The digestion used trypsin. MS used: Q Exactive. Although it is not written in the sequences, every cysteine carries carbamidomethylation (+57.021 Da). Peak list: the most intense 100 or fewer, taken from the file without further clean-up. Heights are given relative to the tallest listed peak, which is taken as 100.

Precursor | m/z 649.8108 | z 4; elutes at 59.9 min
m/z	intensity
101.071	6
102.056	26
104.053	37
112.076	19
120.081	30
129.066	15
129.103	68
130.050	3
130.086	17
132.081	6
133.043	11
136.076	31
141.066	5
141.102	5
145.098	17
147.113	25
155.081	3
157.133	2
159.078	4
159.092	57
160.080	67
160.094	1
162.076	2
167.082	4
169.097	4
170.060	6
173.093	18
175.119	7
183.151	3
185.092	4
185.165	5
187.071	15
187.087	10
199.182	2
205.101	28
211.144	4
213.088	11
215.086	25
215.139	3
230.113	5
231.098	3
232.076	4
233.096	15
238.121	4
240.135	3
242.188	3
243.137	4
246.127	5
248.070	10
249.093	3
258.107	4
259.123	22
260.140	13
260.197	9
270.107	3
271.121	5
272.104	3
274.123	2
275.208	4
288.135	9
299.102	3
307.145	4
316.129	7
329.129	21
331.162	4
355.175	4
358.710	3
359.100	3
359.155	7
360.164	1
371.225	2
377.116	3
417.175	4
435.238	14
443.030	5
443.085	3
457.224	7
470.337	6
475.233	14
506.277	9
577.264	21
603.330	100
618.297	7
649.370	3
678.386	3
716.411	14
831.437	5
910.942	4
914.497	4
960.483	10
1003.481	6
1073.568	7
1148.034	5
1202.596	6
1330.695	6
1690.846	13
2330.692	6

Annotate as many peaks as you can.
147.113 (y1 +K), 275.208 (y2 +K), 435.238 (y3 +C), 506.277 (y4 +A), 603.330 (y5 +P), 716.411 (y6 +L), 358.710 (y6 2+), 831.437 (y7 +D), 960.483 (y8 +E), 1073.568 (y9 +I), 1202.596 (y10 +E), 1330.695 (y11 +K), 1690.846 (y14 +SCI), 1003.481 (y16 2+ +WE), 233.096 (b2 +MT), 129.103 (y1-H2O), 130.086 (y1-NH3), 215.086 (b2-H2O), 205.101 (a2), 230.113 (int TAG), 258.107 (int AGE), 329.129 (int PAC), 359.155 (int TAGE), 417.175 (int ETW), 457.224 (int PACK), 102.056 (imm E), 104.053 (imm M), 133.043 (imm C(cam)), 159.092 (imm W), 160.094 (imm W isotope)

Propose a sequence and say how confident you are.
MTAGETWESCIKEIEDLPACKK (0.99)

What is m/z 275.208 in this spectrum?
m/z 275.208 = y2; the last 2 residues (KK), charge 1+.

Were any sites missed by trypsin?
The missed-cleavage count is 2, with no cut after K12 and K21.

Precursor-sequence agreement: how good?
Computed m/z 649.8078, giving +4.7 ppm error.

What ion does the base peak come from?
The m/z 603.330 peak is y5, meaning the last 5 residues (PACKK), charge 1+.